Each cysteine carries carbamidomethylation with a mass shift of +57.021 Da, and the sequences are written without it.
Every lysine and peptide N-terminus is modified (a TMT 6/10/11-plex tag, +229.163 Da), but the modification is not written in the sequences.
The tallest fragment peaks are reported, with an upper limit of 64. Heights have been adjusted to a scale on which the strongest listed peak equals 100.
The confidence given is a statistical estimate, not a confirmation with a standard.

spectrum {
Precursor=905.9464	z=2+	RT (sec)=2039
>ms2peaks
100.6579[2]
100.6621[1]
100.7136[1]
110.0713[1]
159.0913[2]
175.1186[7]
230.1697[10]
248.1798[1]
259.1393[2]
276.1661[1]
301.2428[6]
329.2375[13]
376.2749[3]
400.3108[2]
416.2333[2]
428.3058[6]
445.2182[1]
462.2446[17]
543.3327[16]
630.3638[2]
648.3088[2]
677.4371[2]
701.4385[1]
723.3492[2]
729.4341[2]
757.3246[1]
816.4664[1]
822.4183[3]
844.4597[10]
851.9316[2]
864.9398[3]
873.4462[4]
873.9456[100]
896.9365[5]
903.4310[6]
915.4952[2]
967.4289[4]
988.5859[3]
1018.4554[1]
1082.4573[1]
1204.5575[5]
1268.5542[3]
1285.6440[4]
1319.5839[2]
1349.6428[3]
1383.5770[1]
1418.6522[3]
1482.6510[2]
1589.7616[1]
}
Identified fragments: 175.1186 is y1 +R; 276.1661 is y2 +T; 462.2446 is y3 +W; 648.3088 is y5 +AD; 967.4289 is y8 +AM[Oxidation]T; 1082.4573 is y9 +D; 1268.5542 is y11 +SV; 1383.5770 is y12 +D; 1482.6510 is y13 +V; 329.2375 is b1 +V; 428.3058 is b2 +V; 543.3327 is b3 +D; 630.3638 is b4 +S; 729.4341 is b5 +V; 844.4597 is b6 +D; 915.4952 is b7 +A; 1349.6428 is b11; 259.1393 is y2-NH3; 445.2182 is y3-NH3; 903.4310 is y8-CH4SO; 1018.4554 is y9-CH4SO; 1204.5575 is y11-CH4SO; 1319.5839 is y12-CH4SO; 1418.6522 is y13-CH4SO; 1285.6440 is b11-CH4SO; 301.2428 is a1; 400.3108 is a2; 701.4385 is a5; 816.4664 is a6; 873.9456 is precursor-CH4SO²⁺; 896.9365 is precursor-H2O²⁺; 159.0913 is imm(W); 230.1697 is cleaved tag
Putative peptide: VVDSVDAM[Oxidation]TADWTR - 99%
Molecular formula: C74[13C]4H124N19[15N]O27S | Share of listed intensity explained: 88% | Backbone bonds with an ion: 11 of 13 | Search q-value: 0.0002 | Protein match: GMP synthase [glutamine-hydrolyzing] (guaA, A0A6M4X9F0) | Position in protein: 464-477 | Precursor neutral mass: 1809.878 Da | Order not fixed by the main ion series: M8-T9, A10-D11
Probably mixed in: ADGSYVPVDSTIK, 2+, precursor 905.50. Ions: 376.2749 is y1; 416.2333 is b2; 677.4371 is y4; 723.3492 is b5; 822.4183 is b6; 988.5859 is y7

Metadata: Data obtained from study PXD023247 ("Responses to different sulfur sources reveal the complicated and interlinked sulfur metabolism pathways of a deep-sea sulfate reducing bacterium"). organism=Oceanidesulfovibrio marinus. Conditions of this sample: run type: fraction series; strain: CS1; material: cells. Cleavage enzyme: trypsin. Precursors were fragmented using HCD; instrument: Q Exactive Plus.